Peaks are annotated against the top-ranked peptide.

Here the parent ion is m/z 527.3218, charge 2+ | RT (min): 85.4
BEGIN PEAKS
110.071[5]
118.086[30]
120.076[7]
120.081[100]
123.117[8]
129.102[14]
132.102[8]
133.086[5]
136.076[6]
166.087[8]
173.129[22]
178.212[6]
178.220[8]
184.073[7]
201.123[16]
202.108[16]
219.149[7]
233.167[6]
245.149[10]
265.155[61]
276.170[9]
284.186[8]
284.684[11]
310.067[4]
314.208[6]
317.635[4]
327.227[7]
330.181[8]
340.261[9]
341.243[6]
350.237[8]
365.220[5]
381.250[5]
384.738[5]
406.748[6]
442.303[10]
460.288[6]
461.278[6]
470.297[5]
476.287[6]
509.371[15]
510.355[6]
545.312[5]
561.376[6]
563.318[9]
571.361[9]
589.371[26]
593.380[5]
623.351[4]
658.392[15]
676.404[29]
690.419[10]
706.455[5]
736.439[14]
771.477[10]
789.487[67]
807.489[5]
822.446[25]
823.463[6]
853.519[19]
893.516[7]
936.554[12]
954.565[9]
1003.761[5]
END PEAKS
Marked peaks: imm. F = 120.081 | b7 = 789.487 | y2 = 265.155 | y1 = 118.086 | b6 = 676.404 | a2 = 173.129 | y7 = 853.519 | b2 = 201.123 | b6-H2O = 658.392 | b8 = 936.554 | int. KSIL = 442.303 | b7-H2O = 771.477 | y8 = 954.565 | b5 = 563.318 | int. FK = 276.170 | b3-H2O = 330.181 | b4 = 476.287 | int. SILF = 461.278 | int. SIL = 314.208 | y6 = 706.455 | b5-H2O = 545.312
Call: VTFKSILFV - 0.99
PTMs: none
Formula: C53H84N10O12
Calculated monoisotopic mass: 1052.6270 Da
Matched intensity: 56%
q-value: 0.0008

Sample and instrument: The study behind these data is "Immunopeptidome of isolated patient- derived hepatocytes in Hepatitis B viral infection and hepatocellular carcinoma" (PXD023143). The sample analysed here came from Homo sapiens. Recorded for this sample: extract: HLA-I bound peptides (immunoprecipitation). Measurement was carried out with no protease digestion. Instrument used: Orbitrap Fusion Lumos. Fragmentation used: HCD.